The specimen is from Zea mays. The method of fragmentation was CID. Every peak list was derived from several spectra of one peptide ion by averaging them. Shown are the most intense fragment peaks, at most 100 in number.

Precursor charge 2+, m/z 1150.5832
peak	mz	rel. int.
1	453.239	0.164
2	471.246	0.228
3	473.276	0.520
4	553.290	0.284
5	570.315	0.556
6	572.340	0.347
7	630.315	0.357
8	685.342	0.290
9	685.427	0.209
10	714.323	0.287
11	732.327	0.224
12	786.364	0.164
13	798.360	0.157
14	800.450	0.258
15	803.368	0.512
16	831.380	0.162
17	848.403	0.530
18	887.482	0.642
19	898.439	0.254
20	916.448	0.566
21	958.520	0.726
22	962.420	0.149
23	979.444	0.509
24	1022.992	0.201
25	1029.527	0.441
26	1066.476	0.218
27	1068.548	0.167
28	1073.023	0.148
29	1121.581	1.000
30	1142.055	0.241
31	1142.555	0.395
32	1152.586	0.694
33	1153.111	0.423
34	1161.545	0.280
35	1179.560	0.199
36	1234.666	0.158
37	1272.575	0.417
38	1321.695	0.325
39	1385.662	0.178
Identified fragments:
| m/z | ion |
|---|---|
| 473.276 | y4 |
| 572.340 | y5 +V |
| 685.427 | y6 +L |
| 800.450 | y7 +D |
| 887.482 | y8 +S |
| 958.520 | y9 +A |
| 1121.581 | y10 +Y |
| 1234.666 | y11 +I |
| 1321.695 | y12 +S |
| 1022.992 | y18 2+ |
| 471.246 | b5 |
| 570.315 | b6 +V |
| 685.342 | b7 +D |
| 848.403 | b8 +Y |
| 979.444 | b9 +M |
| 1066.476 | b10 +S |
| 1179.560 | b11 +I |
| 453.239 | b5-H2O |
| 553.290 | b6-NH3 |
| 831.380 | b8-NH3 |
| 962.420 | b9-NH3 |
| 1161.545 | b11-H2O |
| 1142.055 | p-NH3 2+ |
| 1142.555 | p-NH3 2+ 13C |
First choice: GVVTNVDYMSIYASDLVQAVR
Assignment confidence: near certain
Modifications: none | Elemental formula: C101H162N26O33S | Cleavages seen: 14 of 20